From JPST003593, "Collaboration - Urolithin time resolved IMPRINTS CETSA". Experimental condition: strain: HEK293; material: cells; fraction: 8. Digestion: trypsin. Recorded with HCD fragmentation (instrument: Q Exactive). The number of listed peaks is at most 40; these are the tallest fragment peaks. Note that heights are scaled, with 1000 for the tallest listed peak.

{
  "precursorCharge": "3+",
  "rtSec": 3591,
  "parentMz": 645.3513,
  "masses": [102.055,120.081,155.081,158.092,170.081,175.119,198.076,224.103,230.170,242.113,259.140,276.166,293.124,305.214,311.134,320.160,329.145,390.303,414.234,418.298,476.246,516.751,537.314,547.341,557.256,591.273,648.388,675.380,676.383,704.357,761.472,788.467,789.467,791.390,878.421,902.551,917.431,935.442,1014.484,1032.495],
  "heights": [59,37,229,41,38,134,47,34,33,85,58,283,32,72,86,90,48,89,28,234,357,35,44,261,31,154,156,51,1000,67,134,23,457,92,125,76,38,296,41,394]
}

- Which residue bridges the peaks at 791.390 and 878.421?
  The difference is 87.031, which corresponds to serine (S), residue mass 87.032.

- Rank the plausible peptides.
  - [TMTpro]-IEELLPGSSIDAETR | 99%

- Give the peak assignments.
  y1 +R at 175.119, y2 +T at 276.166, y4 +AE at 476.246, y5 +D at 591.273, y6 +I at 704.357, y7 +S at 791.390, y8 +S at 878.421, y9 +G at 935.442, y10 +P at 1032.495, y10 2+ at 516.751, b1 +[TMTpro]-I at 418.298, b2 +E at 547.341, b3 +E at 676.383, b4 +L at 789.467, b5 +L at 902.551, y1-NH3 at 158.092, y2-NH3 at 259.140, y9-H2O at 917.431, y10-H2O at 1014.484, a1 at 390.303, a3 at 648.388, a4 at 761.472, internal PG at 155.081, internal PGS-H2O at 224.103, internal PGS at 242.113, internal PGSS at 329.145, internal PGSSID at 557.256, imm E at 102.055, cleaved tag at 305.214

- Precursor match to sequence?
  -0.4 ppm, based on a calculated m/z of 645.3516.

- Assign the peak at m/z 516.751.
  The peak at m/z 516.751 is y10 2+: the last 10 residues (PGSSIDAETR), charge 2+.